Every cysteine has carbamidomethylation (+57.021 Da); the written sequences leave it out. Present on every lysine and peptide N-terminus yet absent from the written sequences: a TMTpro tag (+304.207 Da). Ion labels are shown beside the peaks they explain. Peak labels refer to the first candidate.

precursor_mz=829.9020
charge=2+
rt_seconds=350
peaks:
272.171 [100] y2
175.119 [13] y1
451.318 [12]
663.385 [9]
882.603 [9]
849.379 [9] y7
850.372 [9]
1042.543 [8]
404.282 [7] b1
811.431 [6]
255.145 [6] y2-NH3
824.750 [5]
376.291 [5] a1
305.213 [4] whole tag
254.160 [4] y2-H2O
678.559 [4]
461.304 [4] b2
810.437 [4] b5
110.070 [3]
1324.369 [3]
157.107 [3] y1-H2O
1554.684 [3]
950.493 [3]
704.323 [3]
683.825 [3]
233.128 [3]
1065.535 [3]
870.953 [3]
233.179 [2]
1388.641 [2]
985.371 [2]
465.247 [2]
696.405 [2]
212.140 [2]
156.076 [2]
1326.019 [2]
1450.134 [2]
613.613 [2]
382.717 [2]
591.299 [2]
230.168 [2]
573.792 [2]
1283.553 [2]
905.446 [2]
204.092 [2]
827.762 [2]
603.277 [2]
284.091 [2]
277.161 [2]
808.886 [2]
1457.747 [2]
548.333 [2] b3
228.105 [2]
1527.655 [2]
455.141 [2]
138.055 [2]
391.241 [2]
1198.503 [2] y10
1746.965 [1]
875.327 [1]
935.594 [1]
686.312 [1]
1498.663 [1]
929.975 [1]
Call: VGSFDPYSDDPR
Est. probability: 98%
Runners-up: none
Mods: only the fixed ones; Molecular formula: C67[13C]7H108N16[15N]2O25; Theoretical neutral mass: 1657.7909 Da; Mass error: -0.8 ppm; Backbone bonds with an ion: 6 of 11; Taxon: Homo sapiens; Measured neutral mass: 1657.789 Da; Order not fixed by the main ion series: F4-D5, P6-D10

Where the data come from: Species: Homo sapiens. The proteins had been digested by trypsin. These are HCD spectra acquired on Orbitrap Astral.